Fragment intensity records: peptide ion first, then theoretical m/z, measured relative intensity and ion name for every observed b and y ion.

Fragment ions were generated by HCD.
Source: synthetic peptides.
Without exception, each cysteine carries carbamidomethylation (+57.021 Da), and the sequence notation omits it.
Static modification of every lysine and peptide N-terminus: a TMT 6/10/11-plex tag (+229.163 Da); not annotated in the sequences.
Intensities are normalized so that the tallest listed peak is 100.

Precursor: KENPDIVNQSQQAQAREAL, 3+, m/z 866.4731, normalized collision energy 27
203.139[1.00] "y2"
332.182[1.00] "y3"
358.739[10.00] "b2^2"
415.760[18.01] "b3^2"
464.287[2.00] "b4^2"
488.283[10.00] "y4"
521.800[100.00] "b5^2"
559.320[14.00] "y5"
578.342[49.00] "b6^2"
587.428[1.00] "b1"
615.315[3.00] "y11^2"
627.877[64.01] "b7^2"
672.337[6.00] "y12^2"
684.898[37.99] "b8^2"
687.378[13.00] "y6"
716.471[2.00] "b2"
748.927[43.99] "b9^2"
758.416[20.00] "y7"
792.443[18.99] "b10^2"
830.514[6.00] "b3"
856.473[17.00] "b11^2"
884.453[3.00] "y16^2"
886.474[16.00] "y8"
920.502[13.00] "b12^2"
956.020[8.00] "b13^2"
1014.533[10.00] "y9"
1020.050[8.00] "b14^2"
1042.593[5.00] "b5"
1055.568[5.00] "b15^2"
1101.565[22.00] "y10"
1133.619[3.00] "b16^2"
1155.677[4.00] "b6"
1229.623[7.00] "y11"
1254.746[5.00] "b7"
1343.666[11.00] "y12"
1368.789[2.00] "b8"
1442.735[3.00] "y13"
1555.819[3.00] "y14"

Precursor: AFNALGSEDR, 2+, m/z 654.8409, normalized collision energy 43
175.119[100.00] "y1"
290.146[41.99] "y2"
301.207[48.00] "b1"
419.188[3.00] "y3"
431.207[3.00] "y8^2"
448.276[21.00] "b2"
506.221[4.00] "y4"
562.319[50.98] "b3"
563.242[8.00] "y5"
633.356[46.00] "b4"
676.326[7.00] "y6"
746.440[10.00] "b5"
803.461[9.00] "b6"
861.406[5.00] "y8"
890.493[3.00] "b7"
1008.474[7.00] "y9"

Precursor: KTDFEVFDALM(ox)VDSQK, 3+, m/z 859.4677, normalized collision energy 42
294.218[3.00] "b1^2"
344.742[2.00] "b2^2"
376.276[37.99] "y1"
402.255[81.98] "b3^2"
475.789[13.00] "b4^2"
504.334[12.00] "y2"
540.310[100.00] "b5^2"
587.428[8.00] "b1"
589.845[37.01] "b6^2"
591.366[47.00] "y3"
663.379[12.00] "b7^2"
688.476[1.00] "b2"
706.393[28.00] "y4"
720.892[93.99] "b8^2"
756.411[18.99] "b9^2"
803.503[14.00] "b3"
805.462[17.00] "y5"
812.953[1.00] "b10^2"
950.571[4.00] "b4"
952.497[2.00] "y6"
1079.614[14.00] "b5"
1178.682[4.00] "b6"
1325.751[1.00] "b7"
1440.777[6.00] "b8"
1511.815[1.00] "b9"

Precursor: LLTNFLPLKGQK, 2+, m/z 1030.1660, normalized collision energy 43
343.254[100.00] "b1"
376.276[23.00] "y1"
456.338[49.00] "b2"
504.334[9.00] "y2"
557.386[27.00] "b3"
561.356[33.01] "y3"
564.879[12.00] "y6^2"
621.421[2.00] "y7^2"
671.429[54.98] "b4"
818.497[39.99] "b5"
918.614[13.00] "y4"
931.581[18.01] "b6"
1031.698[3.00] "y5"
1128.750[35.01] "y6"
1141.718[2.00] "b8"
1241.835[4.00] "y7"
1388.903[2.00] "y8"
1502.946[1.00] "y9"

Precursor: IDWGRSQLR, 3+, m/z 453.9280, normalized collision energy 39
175.119[60.99] "y1"
288.203[9.00] "y2"
330.201[2.00] "y5^2"
343.254[24.00] "b1"
358.712[6.00] "y6^2"
416.262[9.00] "y3"
429.245[9.00] "b5^2"
451.751[79.98] "y7^2"
458.281[100.00] "b2"
472.761[5.00] "b6^2"
503.294[40.99] "y4"
509.265[6.00] "y8^2"
536.790[10.00] "b7^2"
644.361[7.00] "b3"
701.382[14.00] "b4"
716.416[1.00] "y6"

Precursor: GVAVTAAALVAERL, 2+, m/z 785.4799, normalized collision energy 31
287.192[36.84] "b1"
288.203[52.64] "y2"
386.260[81.59] "b2"
457.297[73.68] "b3"
488.283[13.16] "y4"
556.366[76.32] "b4"
587.351[13.16] "y5"
657.413[36.84] "b5"
700.435[15.78] "y6"
719.933[100.00] "b13^2"
728.450[71.04] "b6"
771.472[21.06] "y7"
799.488[34.20] "b7"
842.509[28.96] "y8"
870.525[55.27] "b8"
913.547[31.57] "y9"
983.609[39.48] "b9"
1014.594[68.41] "y10"
1082.677[21.06] "b10"
1113.663[36.84] "y11"
1153.714[18.42] "b11"
1184.700[63.13] "y12"
1283.768[26.32] "y13"

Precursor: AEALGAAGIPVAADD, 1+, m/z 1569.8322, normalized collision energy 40
134.045[1.00] "y1"
249.072[6.00] "y2"
301.207[34.01] "b1"
320.109[1.00] "y3"
391.146[1.00] "y4"
430.250[100.00] "b2"
501.287[89.01] "b3"
587.267[2.00] "y6"
614.371[47.00] "b4"
671.393[83.98] "b5"
742.430[66.02] "b6"
813.467[37.99] "b7"
870.488[38.99] "b8"
983.572[2.00] "b9"

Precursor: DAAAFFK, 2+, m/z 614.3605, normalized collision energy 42
345.197[79.00] "b1"
376.276[54.00] "y1"
416.234[89.99] "b2"
487.271[73.00] "b3"
523.344[50.98] "y2"
558.308[100.00] "b4"
670.413[28.00] "y3"
705.377[49.00] "b5"
741.450[25.00] "y4"
812.487[25.00] "y5"
852.445[18.99] "b6"

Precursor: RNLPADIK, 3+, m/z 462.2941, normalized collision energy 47
193.639[63.09] "b1^2"
250.661[75.00] "b2^2"
307.203[13.10] "b3^2"
355.729[21.42] "b4^2"
376.276[100.00] "y1"
386.271[21.42] "b1"
386.742[1.19] "y5^2"
391.248[10.71] "b5^2"
448.761[63.09] "b6^2"
489.360[59.52] "y2"
500.314[13.10] "b2"
604.387[20.24] "y3"
613.398[4.76] "b3"
675.424[14.28] "y4"
710.451[1.19] "b4"
772.477[8.33] "y5"
781.488[2.38] "b5"
896.515[16.66] "b6"

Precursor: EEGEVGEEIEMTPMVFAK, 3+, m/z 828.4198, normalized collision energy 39
297.694[2.00] "y3^2"
359.213[6.00] "b1"
376.276[58.98] "y1"
447.313[54.98] "y2"
461.275[7.00] "y6^2"
488.255[12.00] "b2"
545.277[7.00] "b3"
594.381[87.01] "y3"
674.319[60.01] "b4"
693.450[40.99] "y4"
773.388[58.01] "b5"
824.490[17.00] "y5"
830.409[36.01] "b6"
921.543[93.99] "y6"
959.452[50.00] "b7"
1022.591[10.00] "y7"
1088.495[100.00] "b8"
1153.631[6.00] "y8"
1201.579[18.01] "b9"
1282.674[3.00] "y9"
1330.621[24.00] "b10"
1461.662[5.00] "b11"

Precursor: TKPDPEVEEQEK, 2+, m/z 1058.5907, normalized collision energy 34
331.218[5.00] "b1"
376.276[20.00] "y1"
505.318[10.00] "y2"
633.377[11.00] "y3"
688.476[30.00] "b2"
762.419[7.00] "y4"
806.435[3.00] "b10^2"
891.462[3.00] "y5"
893.485[8.00] "y11^2"
900.555[100.00] "b4"
990.531[5.00] "y6"
1126.651[6.00] "b6"
1216.626[81.98] "y8"
1354.762[4.00] "b8"
1428.706[21.00] "y10"
1483.804[5.00] "b9"